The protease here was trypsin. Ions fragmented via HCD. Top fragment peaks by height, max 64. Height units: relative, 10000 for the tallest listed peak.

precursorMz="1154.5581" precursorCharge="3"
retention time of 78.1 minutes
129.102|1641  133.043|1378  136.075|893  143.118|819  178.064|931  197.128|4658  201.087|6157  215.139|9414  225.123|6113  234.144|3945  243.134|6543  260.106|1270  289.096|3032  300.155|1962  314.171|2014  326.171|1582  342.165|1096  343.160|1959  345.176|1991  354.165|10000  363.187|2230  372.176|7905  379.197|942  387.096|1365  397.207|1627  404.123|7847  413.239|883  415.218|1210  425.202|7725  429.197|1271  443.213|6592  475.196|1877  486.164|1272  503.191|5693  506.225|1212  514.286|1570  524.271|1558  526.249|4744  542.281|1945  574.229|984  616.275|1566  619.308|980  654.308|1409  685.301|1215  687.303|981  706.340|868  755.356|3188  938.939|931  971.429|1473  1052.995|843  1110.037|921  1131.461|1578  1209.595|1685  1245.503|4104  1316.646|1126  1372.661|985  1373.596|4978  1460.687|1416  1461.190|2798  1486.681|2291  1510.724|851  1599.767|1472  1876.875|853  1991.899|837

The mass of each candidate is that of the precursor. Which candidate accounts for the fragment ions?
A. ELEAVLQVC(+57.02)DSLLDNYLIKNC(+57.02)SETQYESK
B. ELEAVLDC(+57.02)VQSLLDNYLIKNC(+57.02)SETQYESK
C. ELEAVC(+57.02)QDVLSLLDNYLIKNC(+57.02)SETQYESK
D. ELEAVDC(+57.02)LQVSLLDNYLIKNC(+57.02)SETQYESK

ELEAVC(+57.02)QDVLSLLDNYLIKNC(+57.02)SETQYESK, option C.

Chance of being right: 99%
Identified fragments:
ion	m/z
y1-H2O	129.102
C(cam) immonium	133.043
Y immonium	136.075
int. EA	201.087
a2	215.139
b2-H2O	225.123
y2	234.144
b2	243.134
int. VC(+57.02)	260.106
int. C(+57.02)Q	289.096
int. EAV	300.155
int. LEA	314.171
int. QDV	343.160
y3-H2O	345.176
b3-H2O	354.165
y3	363.187
b3	372.176
int. C(+57.02)QD	404.123
int. LEAV	413.239
a4	415.218
b4-H2O	425.202
b4	443.213
int. VC(+57.02)QD	503.191
int. LDNY	506.225
a5	514.286
b5-H2O	524.271
y4	526.249
b5	542.281
y5	654.308
y11++	687.303
y6	755.356
y15++	938.939
y8	971.429
y17++	1052.995
y9	1131.461
y20++	1209.595
y10	1245.503
y22++	1316.646
y11	1373.596
y24++	1460.687
y24++ 13C	1461.190
y12	1486.681
y13	1599.767
y15	1876.875
y16	1991.899